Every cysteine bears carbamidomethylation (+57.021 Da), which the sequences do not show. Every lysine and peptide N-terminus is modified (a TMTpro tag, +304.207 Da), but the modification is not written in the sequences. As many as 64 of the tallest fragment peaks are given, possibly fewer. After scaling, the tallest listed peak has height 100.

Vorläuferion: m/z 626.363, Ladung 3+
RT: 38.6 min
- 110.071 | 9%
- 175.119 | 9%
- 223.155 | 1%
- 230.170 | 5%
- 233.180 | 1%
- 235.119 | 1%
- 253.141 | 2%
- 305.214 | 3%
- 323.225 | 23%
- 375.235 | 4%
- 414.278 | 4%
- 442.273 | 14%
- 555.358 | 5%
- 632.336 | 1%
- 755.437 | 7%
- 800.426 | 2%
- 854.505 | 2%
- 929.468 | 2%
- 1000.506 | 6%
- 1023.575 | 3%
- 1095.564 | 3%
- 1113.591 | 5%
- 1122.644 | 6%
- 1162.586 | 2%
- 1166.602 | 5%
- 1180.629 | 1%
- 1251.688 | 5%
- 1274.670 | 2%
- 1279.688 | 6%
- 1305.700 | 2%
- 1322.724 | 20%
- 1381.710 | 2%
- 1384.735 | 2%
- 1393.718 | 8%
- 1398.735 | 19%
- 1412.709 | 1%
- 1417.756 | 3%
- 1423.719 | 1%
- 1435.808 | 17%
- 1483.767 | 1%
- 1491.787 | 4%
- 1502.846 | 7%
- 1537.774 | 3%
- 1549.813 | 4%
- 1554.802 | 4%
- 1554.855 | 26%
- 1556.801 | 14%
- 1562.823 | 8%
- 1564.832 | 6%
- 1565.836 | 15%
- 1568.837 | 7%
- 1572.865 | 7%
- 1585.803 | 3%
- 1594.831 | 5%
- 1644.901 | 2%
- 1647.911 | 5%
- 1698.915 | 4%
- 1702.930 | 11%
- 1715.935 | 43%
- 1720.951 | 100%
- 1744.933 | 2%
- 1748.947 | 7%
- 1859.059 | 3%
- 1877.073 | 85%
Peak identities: 175.119 = y1 +R | 375.235 = y3 +LS | 1435.808 = y9 | 442.273 = b1 +H | 1502.846 = b7 | 414.278 = a1 | 1877.073 = p | 110.071 = H immonium | 305.214 = intact tag
First choice: HKQELEELSR, 80%; alternatively something unlisted, 20%

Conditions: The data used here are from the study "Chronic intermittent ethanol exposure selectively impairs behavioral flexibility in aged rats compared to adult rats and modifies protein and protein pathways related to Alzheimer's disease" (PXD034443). Sample source (organism): Rattus norvegicus. Sample details: material: hippocampus; time: young adult (8 weeks old at start); tmt mix: ethanol gavage and water gavage rats; fraction: 6. Proteins were digested with trypsin. The experiment used Q Exactive HF as its mass spectrometer.